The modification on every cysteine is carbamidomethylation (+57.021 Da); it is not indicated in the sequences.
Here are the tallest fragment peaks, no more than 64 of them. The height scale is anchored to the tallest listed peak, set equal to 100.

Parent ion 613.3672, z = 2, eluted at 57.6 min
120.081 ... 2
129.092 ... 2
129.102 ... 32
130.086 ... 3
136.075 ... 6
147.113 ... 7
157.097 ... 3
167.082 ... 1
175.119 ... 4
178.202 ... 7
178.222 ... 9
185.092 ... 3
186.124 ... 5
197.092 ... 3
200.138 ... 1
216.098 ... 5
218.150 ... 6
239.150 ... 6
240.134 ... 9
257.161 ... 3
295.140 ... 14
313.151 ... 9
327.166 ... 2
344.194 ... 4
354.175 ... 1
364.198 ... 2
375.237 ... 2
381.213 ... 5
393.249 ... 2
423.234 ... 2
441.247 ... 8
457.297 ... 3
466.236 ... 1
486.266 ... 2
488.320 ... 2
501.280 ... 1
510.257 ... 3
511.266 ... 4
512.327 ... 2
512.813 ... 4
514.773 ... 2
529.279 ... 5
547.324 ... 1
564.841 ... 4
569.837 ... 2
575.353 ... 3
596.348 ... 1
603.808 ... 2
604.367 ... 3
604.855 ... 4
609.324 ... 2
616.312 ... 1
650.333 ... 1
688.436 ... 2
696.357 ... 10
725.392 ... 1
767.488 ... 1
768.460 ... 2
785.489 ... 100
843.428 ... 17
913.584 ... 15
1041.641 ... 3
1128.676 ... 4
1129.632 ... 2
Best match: PSQKPLSITVR [99%]
Molecular formula: C54H96N16O16
Theoretical neutral mass: 1224.7190 Da
Intensity explained: 55%
Bond coverage: 9 of 10
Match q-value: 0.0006
Observed mass: 1224.720 Da
Specificity: one end was not made by the enzyme
Residues whose order the peaks leave open: T9-V10
Assigned peaks:
mz,ion
157.097,a2
167.082,b2-H2O
175.119,y1
185.092,b2
216.098,int SQ
257.161,y2-NH3
295.140,b3-H2O
313.151,b3
344.194,int SQK
375.237,y3
393.249,y7++
423.234,b4-H2O
441.247,b4
457.297,y8++
488.320,y4
512.813,y9-NH3++
564.841,y10++
575.353,y5
604.367,precursor-H2O++
604.855,precursor-NH3++
688.436,y6
768.460,y7-NH3
785.489,y7
913.584,y8
1041.641,y9
1128.676,y10

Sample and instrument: Sample from Macaca mulatta. Sample conditions: material: depleted plasma; health: cortical injury of primary motor cortex; time: 14 days after injury (before second infusion). Digestion was done with trypsin. The fragmentation method was HCD, and the measurements were made on Orbitrap Fusion Lumos.